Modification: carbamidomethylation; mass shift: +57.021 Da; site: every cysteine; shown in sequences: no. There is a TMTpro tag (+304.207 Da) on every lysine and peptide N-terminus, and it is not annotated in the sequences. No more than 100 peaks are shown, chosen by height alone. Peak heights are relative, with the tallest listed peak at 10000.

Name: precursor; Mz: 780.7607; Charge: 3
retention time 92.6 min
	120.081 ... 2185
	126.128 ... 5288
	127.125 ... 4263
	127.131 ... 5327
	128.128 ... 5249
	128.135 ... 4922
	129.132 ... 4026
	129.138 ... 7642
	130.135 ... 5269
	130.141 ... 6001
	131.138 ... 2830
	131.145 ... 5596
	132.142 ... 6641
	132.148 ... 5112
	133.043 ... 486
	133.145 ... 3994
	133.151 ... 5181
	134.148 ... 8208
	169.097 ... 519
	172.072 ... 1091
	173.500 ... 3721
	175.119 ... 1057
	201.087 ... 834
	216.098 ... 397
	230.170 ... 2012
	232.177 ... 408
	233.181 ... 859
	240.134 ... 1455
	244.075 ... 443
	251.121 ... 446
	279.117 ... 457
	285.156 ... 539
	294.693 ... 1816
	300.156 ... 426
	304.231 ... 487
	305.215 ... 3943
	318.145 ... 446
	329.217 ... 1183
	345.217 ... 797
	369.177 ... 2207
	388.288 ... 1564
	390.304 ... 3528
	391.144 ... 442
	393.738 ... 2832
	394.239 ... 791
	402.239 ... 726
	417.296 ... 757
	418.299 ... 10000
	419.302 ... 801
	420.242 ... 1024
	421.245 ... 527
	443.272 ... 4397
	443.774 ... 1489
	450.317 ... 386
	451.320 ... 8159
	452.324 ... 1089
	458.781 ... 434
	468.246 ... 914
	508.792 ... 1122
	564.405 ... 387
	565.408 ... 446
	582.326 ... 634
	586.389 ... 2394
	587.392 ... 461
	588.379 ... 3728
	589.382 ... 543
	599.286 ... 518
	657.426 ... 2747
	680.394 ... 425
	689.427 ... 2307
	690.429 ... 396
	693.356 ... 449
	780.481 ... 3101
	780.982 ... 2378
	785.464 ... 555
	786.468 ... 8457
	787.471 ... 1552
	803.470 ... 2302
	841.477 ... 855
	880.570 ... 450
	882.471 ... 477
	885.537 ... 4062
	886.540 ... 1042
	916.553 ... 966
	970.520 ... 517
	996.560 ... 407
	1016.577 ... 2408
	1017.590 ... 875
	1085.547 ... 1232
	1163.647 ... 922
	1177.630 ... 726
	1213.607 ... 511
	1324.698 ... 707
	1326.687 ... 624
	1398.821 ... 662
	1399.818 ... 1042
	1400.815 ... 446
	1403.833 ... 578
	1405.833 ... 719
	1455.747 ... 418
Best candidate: LPAAEVMFCTLNTHK, 99%
Modified residues: only the fixed ones | Elemental formula: C92[13C]14H172N22[15N]4O28S2 | Calculated monoisotopic mass: 2339.2627 Da | Explained intensity: 79% | From protein: PDZ domain-containing protein GIPC1 (Gipc1, Q9Z254) | Position in protein: 92-106 | Residues whose order the peaks leave open: P2-A3, C9-T10
Fragment assignments: 451.320 is y1+, 588.379 is y2+, 294.693 is y2++, 689.427 is y3+, 345.217 is y3++, 803.470 is y4+, 402.239 is y4++, 916.553 is y5+, 458.781 is y5++, 1177.630 is y7+, 1324.698 is y8+, 1455.747 is y9+, 418.299 is b1+, 586.389 is b3+, 657.426 is b4+, 786.468 is b5+, 885.537 is b6+, 1016.577 is b7+, 1163.647 is b8+, 785.464 is y4-H2O+, 390.304 is a1+, 169.097 is internal PA, 201.087 is internal AE, 216.098 is internal NT, 240.134 is internal PAA, 251.121 is internal MF-CO, 279.117 is internal MF, 300.156 is internal AEV, 369.177 is internal PAAE, 468.246 is internal PAAEV, 599.286 is internal PAAEVM, 120.081 is imm F, 133.043 is imm C(cam), 305.215 is intact tag, 126.128 is tag reporter, 127.125 is tag reporter, 127.131 is tag reporter, 128.128 is tag reporter, 128.135 is tag reporter, 129.132 is tag reporter, 129.138 is tag reporter, 130.135 is tag reporter, 130.141 is tag reporter, 131.138 is tag reporter, 131.145 is tag reporter, 132.142 is tag reporter, 132.148 is tag reporter, 133.145 is tag reporter, 133.151 is tag reporter, 134.148 is tag reporter, 419.302 is b1+ M+1, 452.324 is y1+ M+1, 587.392 is b3+ M+1, 589.382 is y2+ M+1, 690.429 is y3+ M+1, 787.471 is b5+ M+1, 886.540 is b6+ M+1, 1017.590 is b7+ M+1

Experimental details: Organism of origin: Rattus norvegicus. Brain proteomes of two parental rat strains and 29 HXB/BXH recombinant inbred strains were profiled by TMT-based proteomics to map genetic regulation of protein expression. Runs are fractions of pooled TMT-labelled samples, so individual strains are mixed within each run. Sample conditions: material: whole brain. The proteins underwent trypsin digestion. Spectra were acquired by HCD fragmentation; the instrument was Orbitrap Fusion.